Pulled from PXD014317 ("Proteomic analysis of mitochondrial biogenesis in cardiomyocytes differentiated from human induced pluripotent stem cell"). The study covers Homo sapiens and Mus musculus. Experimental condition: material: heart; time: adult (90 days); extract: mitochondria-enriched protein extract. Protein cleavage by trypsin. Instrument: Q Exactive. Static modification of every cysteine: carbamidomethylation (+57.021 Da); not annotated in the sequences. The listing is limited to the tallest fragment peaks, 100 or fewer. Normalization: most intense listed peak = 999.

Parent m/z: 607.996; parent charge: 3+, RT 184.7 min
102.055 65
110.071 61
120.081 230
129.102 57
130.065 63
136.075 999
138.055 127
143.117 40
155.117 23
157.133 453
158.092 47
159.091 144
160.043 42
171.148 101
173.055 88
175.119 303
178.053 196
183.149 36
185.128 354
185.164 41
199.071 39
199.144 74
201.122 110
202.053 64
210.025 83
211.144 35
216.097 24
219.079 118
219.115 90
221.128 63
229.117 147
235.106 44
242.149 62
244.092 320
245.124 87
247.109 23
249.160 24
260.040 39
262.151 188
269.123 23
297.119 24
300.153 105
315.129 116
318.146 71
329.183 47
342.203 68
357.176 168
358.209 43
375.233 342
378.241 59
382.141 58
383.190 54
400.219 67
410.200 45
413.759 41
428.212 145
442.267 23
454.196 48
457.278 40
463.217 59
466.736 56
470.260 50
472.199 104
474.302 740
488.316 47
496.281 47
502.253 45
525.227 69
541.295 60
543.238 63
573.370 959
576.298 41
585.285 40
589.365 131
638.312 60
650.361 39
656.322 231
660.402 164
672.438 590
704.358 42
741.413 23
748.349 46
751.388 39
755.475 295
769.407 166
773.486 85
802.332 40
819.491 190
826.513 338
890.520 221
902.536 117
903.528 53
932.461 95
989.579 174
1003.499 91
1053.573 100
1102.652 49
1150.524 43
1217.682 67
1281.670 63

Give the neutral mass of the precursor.
It comes to 1820.966 Da, via (m/z − 1.00728) × 3.

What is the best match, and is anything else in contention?
  LADGAIDLYAM(ox)VVVLSR, probability 99%

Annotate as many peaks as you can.
136.08 is immonium Y, 157.13 is a2, 158.09 is y1-NH3, 171.15 is internal VV-CO, 173.06 is internal DG, 175.12 is y1, 185.13 is b2, 199.14 is internal VV, 201.12 is internal LS, 219.08 is internal AM(ox), 219.12 is internal M(ox)V-CO, 229.12 is internal ID, 235.11 is internal YA, 242.15 is internal GAI, 244.09 is internal ADG, 245.12 is y2-NH3, 247.11 is internal M(ox)V, 262.15 is y2, 300.15 is b3, 315.13 is internal ADGA, 318.15 is internal AM(ox)V, 329.18 is a4, 342.20 is internal IDL, 357.18 is b4, 358.21 is y3-NH3, 375.23 is y3, 382.14 is internal YAM(ox), 400.22 is a5, 410.20 is b5-H2O, 428.21 is b5, 457.28 is y4-NH3, 463.22 is internal DLYA, 474.30 is y4, 541.30 is b6, 573.37 is y5, 638.31 is b7-H2O, 656.32 is b7, 672.44 is y6, 741.41 is a8, 751.39 is b8-H2O, 755.48 is y7-CH4SO, 769.41 is b8, 826.51 is y8-CH4SO, 890.52 is y8, 932.46 is b9, 989.58 is y9-CH4SO, 1003.50 is b10, 1053.57 is y9, 1102.65 is y10-CH4SO, 1217.68 is y11-CH4SO, 1281.67 is y11

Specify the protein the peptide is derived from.
Very long-chain specific acyl-CoA dehydrogenase, mitochondrial (ACADVL, P49748, Homo sapiens), residues 568 to 584; the same sequence is also encoded elsewhere (other genes: 1).

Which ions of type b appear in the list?
b2, b3, b4, b5, b6, b7, b8, b9 and b10.

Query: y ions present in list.
y1, y2, y3, y4, y5, y6, y8, y9 and y11.